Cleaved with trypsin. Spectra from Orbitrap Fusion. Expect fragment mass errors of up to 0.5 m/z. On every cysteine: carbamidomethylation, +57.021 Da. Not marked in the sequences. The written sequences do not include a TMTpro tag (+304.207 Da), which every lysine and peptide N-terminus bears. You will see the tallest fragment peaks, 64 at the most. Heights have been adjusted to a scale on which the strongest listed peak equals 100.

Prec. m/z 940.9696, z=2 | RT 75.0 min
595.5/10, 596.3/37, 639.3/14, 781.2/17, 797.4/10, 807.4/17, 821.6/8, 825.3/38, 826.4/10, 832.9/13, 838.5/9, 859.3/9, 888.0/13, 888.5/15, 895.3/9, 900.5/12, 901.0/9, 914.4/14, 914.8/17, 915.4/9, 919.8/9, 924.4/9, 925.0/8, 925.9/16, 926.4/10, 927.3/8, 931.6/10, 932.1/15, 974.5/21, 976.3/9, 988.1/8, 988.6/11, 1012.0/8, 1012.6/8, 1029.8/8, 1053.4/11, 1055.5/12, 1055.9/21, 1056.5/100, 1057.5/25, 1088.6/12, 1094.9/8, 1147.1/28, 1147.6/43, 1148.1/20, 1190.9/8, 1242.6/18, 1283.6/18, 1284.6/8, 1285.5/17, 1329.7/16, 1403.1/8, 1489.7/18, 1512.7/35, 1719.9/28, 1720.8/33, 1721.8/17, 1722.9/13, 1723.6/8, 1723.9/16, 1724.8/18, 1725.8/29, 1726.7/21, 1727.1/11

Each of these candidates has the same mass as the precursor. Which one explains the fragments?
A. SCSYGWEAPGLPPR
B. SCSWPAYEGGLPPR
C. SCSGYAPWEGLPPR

B - SCSWPAYEGGLPPR. Matched ions (b and y): 6 for A, 10 for B and 6 for C.

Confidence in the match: 0.99
What each peak is: 1056.5 -> y10 | 825.3 -> b4 | 596.3 -> y6 | 1512.7 -> b11 | 1057.5 -> y10 M+1 | 1489.7 -> y13 | 1242.6 -> y11 | 807.4 -> b4-H2O | 1285.5 -> b8 | 1329.7 -> y12 | 888.5 -> y8 | 932.1 -> precursor-H2O 2+ | 639.3 -> b3 | 826.4 -> b4 M+1 | 797.4 -> a4